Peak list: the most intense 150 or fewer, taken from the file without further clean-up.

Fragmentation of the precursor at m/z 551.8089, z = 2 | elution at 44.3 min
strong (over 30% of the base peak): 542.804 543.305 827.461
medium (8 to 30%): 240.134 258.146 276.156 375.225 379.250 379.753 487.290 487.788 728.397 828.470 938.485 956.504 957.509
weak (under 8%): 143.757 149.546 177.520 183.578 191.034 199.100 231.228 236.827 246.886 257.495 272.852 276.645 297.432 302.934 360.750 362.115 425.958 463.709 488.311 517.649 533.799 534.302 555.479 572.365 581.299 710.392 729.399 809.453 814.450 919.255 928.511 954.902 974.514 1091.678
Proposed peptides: {"KEVKNEVEK": "good", "ETDRILVEK": "speculative"}
More than one sequence is compatible with the scan.
Modifications: none | Calculated mass: 1101.6030 Da | Intensity explained: 70% | Bonds covered: 5 of 8 | Taxon: Homo sapiens | Stretches of unproven order: V3-E6
Assignments (top candidate):
precursor-H2O++ 542.804
precursor-H2O++ isotope 543.305
b(7) 827.461
b(8) 956.504
b(2) 258.146
b(8) isotope 957.509
b(6) 728.397
b(7) isotope 828.470
b(8)-H2O 938.485
b(2)-H2O 240.134
y(2) 276.156
y(3) 375.225
b(7)-H2O 809.453
b(6)-H2O 710.392
y(8) 974.514
b(6) isotope 729.399
a(8) 928.511

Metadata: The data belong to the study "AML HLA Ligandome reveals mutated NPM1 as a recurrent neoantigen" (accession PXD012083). In terms of species, the sample is from Homo sapiens. The experiment did not involve protease digestion of the sample. Ions fragmented via CID.